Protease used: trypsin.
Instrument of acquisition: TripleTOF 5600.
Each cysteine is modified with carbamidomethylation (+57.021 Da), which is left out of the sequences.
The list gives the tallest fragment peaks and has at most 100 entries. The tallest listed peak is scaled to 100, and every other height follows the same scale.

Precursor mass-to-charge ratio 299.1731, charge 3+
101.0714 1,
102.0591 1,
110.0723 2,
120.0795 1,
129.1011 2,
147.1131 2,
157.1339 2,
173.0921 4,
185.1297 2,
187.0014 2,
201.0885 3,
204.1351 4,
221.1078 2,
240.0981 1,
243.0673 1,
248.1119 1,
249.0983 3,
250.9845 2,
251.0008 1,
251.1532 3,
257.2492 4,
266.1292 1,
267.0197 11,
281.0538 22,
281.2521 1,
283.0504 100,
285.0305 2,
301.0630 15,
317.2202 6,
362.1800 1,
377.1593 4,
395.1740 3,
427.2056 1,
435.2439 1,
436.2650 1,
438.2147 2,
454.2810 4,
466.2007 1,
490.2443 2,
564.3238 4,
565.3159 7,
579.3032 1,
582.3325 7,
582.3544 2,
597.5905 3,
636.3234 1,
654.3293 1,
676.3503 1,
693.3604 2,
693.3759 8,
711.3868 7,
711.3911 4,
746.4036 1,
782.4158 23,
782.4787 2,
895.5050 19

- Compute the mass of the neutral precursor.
  (m/z − 1.00728) × 3 = 894.497 Da.

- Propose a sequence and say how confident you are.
  1. LAEQHLGK [firm]

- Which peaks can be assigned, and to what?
  147.1131 [y1], 204.1351 [y2], 317.2202 [y3], 454.2810 [y4], 582.3325 [y5], 711.3868 [y6], 782.4158 [y7], 185.1297 [b2], 565.3159 [y5-NH3], 693.3604 [y6-H2O], 157.1339 [a2], 895.5050 [parent], 101.0714 [immonium Q], 110.0723 [immonium H]

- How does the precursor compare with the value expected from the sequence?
  Theoretical m/z = 299.1714, thus error = +5.7 ppm.

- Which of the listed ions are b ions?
  b2.

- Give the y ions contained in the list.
  y1, y2, y3, y4, y5, y6 and y7.

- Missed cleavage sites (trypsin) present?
  None.